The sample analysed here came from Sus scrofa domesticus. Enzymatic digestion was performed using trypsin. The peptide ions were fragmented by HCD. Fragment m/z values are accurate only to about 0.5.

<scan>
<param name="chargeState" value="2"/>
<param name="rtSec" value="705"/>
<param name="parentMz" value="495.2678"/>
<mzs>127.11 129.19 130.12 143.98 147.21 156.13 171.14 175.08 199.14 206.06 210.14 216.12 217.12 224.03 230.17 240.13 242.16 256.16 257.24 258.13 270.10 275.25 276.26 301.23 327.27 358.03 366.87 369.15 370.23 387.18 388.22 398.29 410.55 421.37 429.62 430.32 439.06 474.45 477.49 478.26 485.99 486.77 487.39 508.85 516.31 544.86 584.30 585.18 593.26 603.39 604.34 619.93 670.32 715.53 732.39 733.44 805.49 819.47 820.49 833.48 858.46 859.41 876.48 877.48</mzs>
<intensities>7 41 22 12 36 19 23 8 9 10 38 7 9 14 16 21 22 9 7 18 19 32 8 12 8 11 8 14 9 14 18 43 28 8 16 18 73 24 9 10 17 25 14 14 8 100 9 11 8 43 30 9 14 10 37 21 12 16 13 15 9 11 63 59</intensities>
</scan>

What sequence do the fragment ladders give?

Precursor m/z 495.2678 at 2+ works out to 988.521 Da neutral mass.

y-ion ladder, read starting at the C-terminus, from H2O plus a proton (19.018):
y1 147.21: +128.19 = K/Q
y2 275.25: +128.04 = K/Q
y3 388.22: +112.97 = L/I
y4 516.31: +128.09 = K/Q
y5 603.39: +87.08 = S
y6 732.39: +129.00 = E
y7 819.47: +87.08 = S
y8 876.48: +57.01 = G
What remains between the final y ion and the whole peptide (MH+)? 113.05 = a mass that would fit L/I

b series from the N-terminal end, starting value H+ (1.007):
b2 171.14: +170.13 = a gap that fits A + V, or G + L/I (order open)
b3 258.13: +86.99 = S
b4 387.18: +129.05 = E

These steps get as far as [113.05 Da]GSES(K/Q)L(K/Q)(K/Q), leaving the gaps open. Mass does not tell L from I, so L stands for either.

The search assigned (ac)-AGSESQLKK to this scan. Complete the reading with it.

The gap of 113.05 is (ac)-A, calculated 113.048.
The whole peptide comes to 988.519 Da, against 988.521 measured.

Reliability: confident
Marked peaks: y1-H2O+ at 129.19 | y1+ at 147.21 | b2+ at 171.14 | a3+ at 230.17 | b3-H2O+ at 240.13 | b3+ at 258.13 | y2+ at 275.25 | y6++ at 366.87 | b4-H2O+ at 369.15 | b4+ at 387.18 | y3+ at 388.22 | y8++ at 439.06 | y4+ at 516.31 | b6-H2O+ at 584.30 | y5+ at 603.39 | y6+ at 732.39 | y6+ isotope at 733.44 | y7+ at 819.47 | y8-H2O+ at 858.46 | y8+ at 876.48